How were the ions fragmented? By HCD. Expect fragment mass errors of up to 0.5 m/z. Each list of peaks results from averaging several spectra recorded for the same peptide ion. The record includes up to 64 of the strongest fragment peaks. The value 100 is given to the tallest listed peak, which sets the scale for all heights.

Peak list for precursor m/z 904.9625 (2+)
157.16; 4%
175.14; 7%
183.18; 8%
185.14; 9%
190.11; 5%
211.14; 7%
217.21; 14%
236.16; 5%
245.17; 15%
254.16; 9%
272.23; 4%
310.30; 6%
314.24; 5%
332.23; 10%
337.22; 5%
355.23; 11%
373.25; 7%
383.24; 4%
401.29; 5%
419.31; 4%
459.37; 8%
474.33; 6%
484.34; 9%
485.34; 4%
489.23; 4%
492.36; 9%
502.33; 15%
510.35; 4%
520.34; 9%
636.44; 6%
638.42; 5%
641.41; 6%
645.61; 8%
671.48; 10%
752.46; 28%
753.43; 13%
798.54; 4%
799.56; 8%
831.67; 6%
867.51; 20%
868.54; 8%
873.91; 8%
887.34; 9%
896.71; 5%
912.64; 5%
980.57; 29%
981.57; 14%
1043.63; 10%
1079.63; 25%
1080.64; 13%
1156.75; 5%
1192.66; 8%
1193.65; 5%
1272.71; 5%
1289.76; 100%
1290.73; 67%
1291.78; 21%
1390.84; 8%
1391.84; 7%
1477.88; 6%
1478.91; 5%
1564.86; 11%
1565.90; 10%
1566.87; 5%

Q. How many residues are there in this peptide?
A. Length: 17 residues.

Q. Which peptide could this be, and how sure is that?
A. FPSSTPIVIDNGASTFR - 0.99

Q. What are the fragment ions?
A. 157.16 [y1-H2O] | 175.14 [y1] | 217.21 [a2] | 245.17 [b2] | 314.24 [b3-H2O] | 332.23 [b3] | 401.29 [b4-H2O] | 419.31 [b4] | 492.36 [a5 or y4-H2O] | 502.33 [b5-H2O] | 510.35 [y4] | 520.34 [b5] | 636.44 [y12-H2O^2] | 638.42 [y6] | 645.61 [y12^2] | 752.46 [y7] | 753.43 [y7+i] | 831.67 [y16^2] | 867.51 [y8] | 868.54 [y8+i] | 980.57 [y9] | 981.57 [y9+i] | 1079.63 [y10] | 1080.64 [y10+i] | 1192.66 [y11] | 1193.65 [y11+i] | 1272.71 [y12-NH3] | 1289.76 [y12] | 1290.73 [y12+i] | 1390.84 [y13] | 1391.84 [y13+i] | 1477.88 [y14] | 1478.91 [y14+i] | 1564.86 [y15] | 1565.90 [y15+i]